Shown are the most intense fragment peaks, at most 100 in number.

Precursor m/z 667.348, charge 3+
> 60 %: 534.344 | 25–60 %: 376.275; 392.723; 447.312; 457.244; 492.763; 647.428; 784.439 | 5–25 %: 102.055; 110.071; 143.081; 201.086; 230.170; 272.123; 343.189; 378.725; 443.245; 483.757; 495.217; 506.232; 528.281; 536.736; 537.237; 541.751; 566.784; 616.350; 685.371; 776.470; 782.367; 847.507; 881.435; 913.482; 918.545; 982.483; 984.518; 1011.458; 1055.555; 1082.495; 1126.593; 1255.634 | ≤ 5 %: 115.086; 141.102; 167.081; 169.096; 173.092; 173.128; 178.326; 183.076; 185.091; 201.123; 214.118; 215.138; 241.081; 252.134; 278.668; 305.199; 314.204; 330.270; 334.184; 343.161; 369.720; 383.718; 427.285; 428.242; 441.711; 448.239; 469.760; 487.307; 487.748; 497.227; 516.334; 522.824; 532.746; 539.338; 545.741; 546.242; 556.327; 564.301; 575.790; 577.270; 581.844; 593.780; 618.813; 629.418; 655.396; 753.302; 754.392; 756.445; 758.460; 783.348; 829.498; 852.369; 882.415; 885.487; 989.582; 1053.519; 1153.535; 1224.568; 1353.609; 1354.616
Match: (+42.01)-S(+79.97)EK(+229.16)SVEAAAELSAK(+229.16)
Posterior probability: 0.70
Other possibilities: (+42.01)-SEK(+229.16)S(+79.97)VEAAAELSAK(+229.16) (0.30)
The site of the modification is ambiguous.
Protein match: Parathymosin (Ptms, Q9D0J8) | Species: Mus musculus
Matched peaks, taking the likeliest candidate:
376.275 y1
447.312 y2
534.344 y3
647.428 y4
776.470 y5
847.507 y6
918.545 y7
989.582 y8
783.348 b4
882.415 b5
441.711 b5++
1011.458 b6
506.232 b6++
1082.495 b7
541.751 b7++
1153.535 b8
577.270 b8++
1224.568 b9
1353.609 b10
516.334 y3-H2O
629.418 y4-H2O
758.460 y5-H2O
829.498 y6-H2O
241.081 b2-H3PO4
685.371 b4-H3PO4
343.189 b4-H3PO4++
784.439 b5-H3PO4
392.723 b5-H3PO4++
913.482 b6-H3PO4
457.244 b6-H3PO4++
497.227 b6-H2O++
984.518 b7-H3PO4
492.763 b7-H3PO4++
532.746 b7-H2O++
1055.555 b8-H3PO4
528.281 b8-H3PO4++
1126.593 b9-H3PO4
1255.634 b10-H3PO4
115.086 internal AA-CO
143.081 internal AA
173.092 internal EA-CO
173.128 internal LS-CO
183.076 internal EA-H2O
201.086 internal EA
201.123 internal LS
214.118 internal AAA
272.123 internal EAA
343.161 internal EAAA
487.307 internal EK(+229.16)
102.055 imm(E)
230.170 whole tag
1354.616 b10 M+1

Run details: The specimen is from Mus musculus. Experimental condition: strain: C57BL/6J; material: quadriceps muscle; extract: TiO2 phosphopeptide enrichment (acetyl-lysine flow-through); sex: female; mixed groups: young, aged, aged + Corylin, pooled reference. Proteins were digested with trypsin. Analysis was carried out on Orbitrap Fusion Lumos.